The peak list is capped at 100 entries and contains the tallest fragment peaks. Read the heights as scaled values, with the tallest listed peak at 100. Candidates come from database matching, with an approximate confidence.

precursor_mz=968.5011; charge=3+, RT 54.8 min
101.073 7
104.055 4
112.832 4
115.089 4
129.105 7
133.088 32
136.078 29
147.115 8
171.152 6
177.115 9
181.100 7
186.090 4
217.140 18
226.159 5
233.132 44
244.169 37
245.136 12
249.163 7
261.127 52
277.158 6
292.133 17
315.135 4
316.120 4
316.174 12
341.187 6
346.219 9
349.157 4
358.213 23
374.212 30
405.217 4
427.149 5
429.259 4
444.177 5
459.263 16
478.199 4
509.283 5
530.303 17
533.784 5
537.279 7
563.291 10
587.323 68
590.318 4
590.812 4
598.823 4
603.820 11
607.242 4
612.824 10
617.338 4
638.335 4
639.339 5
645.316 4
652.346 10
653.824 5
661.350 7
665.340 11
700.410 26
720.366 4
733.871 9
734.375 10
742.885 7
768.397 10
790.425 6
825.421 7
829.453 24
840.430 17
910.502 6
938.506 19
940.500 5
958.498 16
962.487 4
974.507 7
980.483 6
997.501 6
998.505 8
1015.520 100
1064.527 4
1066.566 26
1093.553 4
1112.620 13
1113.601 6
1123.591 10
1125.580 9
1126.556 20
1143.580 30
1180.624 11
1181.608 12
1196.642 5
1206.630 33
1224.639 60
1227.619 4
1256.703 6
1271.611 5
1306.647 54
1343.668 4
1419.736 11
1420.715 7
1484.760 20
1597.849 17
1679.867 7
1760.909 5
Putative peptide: MLALAMHGLQGTPYIYQGEEIGATNPK (near certain, 99%)
Mods: none
Elemental formula: C129H203N33O39S2
Backbone bonds with an ion: 23 of 26
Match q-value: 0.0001
Species: Brochothrix thermosphacta
Order taken from the database: M1-L2, A5-H7
Peak labels:
- imm(Q), 101.07
- imm(M), 104.06
- y1-H2O+, 129.11
- imm(Y), 136.08
- y1+, 147.12
- int. QG, 186.09
- a2+, 217.14
- y2-H2O+, 226.16
- int. PY-CO, 233.13
- y2+, 244.17
- b2+, 245.14
- int. YI-CO, 249.16
- int. PY, 261.13
- int. YI, 277.16
- int. YQ, 292.13
- int. QGE, 315.14
- int. GEE, 316.12
- b3+, 316.17
- y3-NH3+, 341.19
- int. YQG, 349.16
- y3+, 358.21
- int. PYI, 374.21
- int. IYQ, 405.22
- b4+, 429.26
- int. QGEE, 444.18
- y4+, 459.26
- int. YQGE, 478.20
- y5+, 530.30
- b10++, 533.78
- int. PYIY, 537.28
- y11-H2O++, 563.29
- y6+, 587.32
- b12-H2O++, 603.82
- b12++, 612.82
- y12-NH3++, 645.32
- b13-H2O++, 652.35
- y12++, 653.82
- b13++, 661.35
- int. PYIYQ, 665.34
- y7+, 700.41
- b14-H2O++, 733.87
- b14-NH3++, 734.38
- b14++, 742.89
- b7+, 768.40
- b15-H2O++, 790.43
- b8+, 825.42
- y8+, 829.45
- y15++, 840.43
- b9+, 938.51
- y9+, 958.50
- prec-H2O+++, 962.49
- y10-H2O+, 997.50
- y10+, 1015.52
- b10+, 1066.57
- b11+, 1123.59
- y11-NH3+, 1126.56
- y11+, 1143.58
- a12+, 1196.64
- b12-H2O+, 1206.63
- b12+, 1224.64
- y12+, 1306.65
- y13+, 1419.74
- b14+, 1484.76
- b15+, 1597.85
- b16+, 1760.91

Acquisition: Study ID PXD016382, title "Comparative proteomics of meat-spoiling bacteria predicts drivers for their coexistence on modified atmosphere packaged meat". Protein cleavage by trypsin. Instrument: Q Exactive HF-X; fragmentation: HCD.